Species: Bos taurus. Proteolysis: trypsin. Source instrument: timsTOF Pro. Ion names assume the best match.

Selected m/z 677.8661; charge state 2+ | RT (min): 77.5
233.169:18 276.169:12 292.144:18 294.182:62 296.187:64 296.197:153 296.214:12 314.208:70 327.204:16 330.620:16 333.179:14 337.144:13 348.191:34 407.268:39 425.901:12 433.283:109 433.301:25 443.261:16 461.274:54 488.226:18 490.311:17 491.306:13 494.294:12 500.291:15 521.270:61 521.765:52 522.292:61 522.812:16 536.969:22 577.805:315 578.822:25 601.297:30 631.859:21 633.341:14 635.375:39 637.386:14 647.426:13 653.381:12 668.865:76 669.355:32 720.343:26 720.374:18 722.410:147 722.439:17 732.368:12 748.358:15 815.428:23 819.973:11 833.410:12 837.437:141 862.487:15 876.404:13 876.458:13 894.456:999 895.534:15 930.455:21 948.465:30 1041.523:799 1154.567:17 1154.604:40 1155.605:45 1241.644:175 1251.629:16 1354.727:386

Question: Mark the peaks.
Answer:
  294.182 y2 +FK
  407.268 y3 +I
  522.292 y4 +D
  635.375 y5 +I
  722.410 y6 +S
  837.437 y7 +D
  894.456 y8 +G
  1041.523 y9 +F
  521.270 y9++
  1154.604 y10 +L
  577.805 y10++
  1241.644 y11 +S
  314.208 b3 +LSL
  461.274 b4 +F
  948.465 b9
  276.169 y2-H2O
  876.458 y8-H2O
  296.197 b3-H2O
  443.261 b4-H2O
  500.291 b5-H2O
  815.428 b8-H2O
  930.455 b9-H2O
  433.283 a4
  668.865 precursor-H2O++
  669.355 precursor-NH3++
  1354.727 precursor
  348.191 internal SLF
  1155.605 y10 13C

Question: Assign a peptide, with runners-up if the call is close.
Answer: LSLFGDSIDIFK
Est. probability: 99%

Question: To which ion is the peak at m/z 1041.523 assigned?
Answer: The signal at m/z 1041.523 is annotated y9: the last 9 residues (FGDSIDIFK), charge 1+.

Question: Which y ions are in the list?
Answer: y2, y3, y4, y5, y6, y7, y8, y9, y10 and y11.

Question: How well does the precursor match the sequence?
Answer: Theoretical m/z 677.8663; mass error -0.3 ppm.